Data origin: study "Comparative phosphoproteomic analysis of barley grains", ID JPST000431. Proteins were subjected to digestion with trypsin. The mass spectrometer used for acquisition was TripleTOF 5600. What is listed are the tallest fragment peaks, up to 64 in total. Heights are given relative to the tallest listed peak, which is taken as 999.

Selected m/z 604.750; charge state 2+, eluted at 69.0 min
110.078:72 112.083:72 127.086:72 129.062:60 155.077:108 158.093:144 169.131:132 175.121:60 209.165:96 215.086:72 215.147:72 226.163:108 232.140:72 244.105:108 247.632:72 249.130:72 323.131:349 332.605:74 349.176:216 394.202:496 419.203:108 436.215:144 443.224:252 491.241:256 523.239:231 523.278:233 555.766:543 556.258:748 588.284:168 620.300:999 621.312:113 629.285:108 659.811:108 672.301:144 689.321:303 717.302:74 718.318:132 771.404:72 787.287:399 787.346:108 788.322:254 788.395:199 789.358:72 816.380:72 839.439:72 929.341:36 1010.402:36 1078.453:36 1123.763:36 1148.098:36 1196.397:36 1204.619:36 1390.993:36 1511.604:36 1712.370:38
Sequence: (-17.03)-QGGPVS(+79.97)PSSSSR [0.99]
Formula: C45H74N15O22P
Theoretical neutral mass: 1207.4870 Da
Bond coverage: 7 of 11
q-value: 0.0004
Observed mass: 1207.485 Da
Residues the ladder does not order: Q1-P4
Fragment annotation:
110.078 72 ?
112.083 72 ?
127.086 72 ?
129.062 60 ?
155.077 108 ?
158.093 144 y_1-17
169.131 132 ?
175.121 60 y_1
209.165 96 ?
215.086 72 ?
215.147 72 ?
226.163 108 ?
232.140 72 ?
244.105 108 ?
247.632 72 ?
249.130 72 ?
323.131 349 b_4
332.605 74 ?
349.176 216 y_3
394.202 496 ?
419.203 108 ?
436.215 144 y_4
443.224 252 y_9-98(2+)
491.241 256 ?
523.239 231 y_5
523.278 233 ?
555.766 543 p-98(2+)
556.258 748 ?
588.284 168 b_7-98
620.300 999 y_6
621.312 113 ?
629.285 108 ?
659.811 108 ?
672.301 144 ?
689.321 303 y_7-98
717.302 74 ?
718.318 132 ?
771.404 72 ?
787.287 399 y_7
787.346 108 ?
788.322 254 ?
788.395 199 y_8-98
789.358 72 ?
816.380 72 ?
839.439 72 ?
929.341 36 b_10-18
1010.402 36 ?
1078.453 36 ?
1123.763 36 ?
1148.098 36 ?
1196.397 36 ?
1204.619 36 ?
1390.993 36 ?
1511.604 36 ?
1712.370 38 ?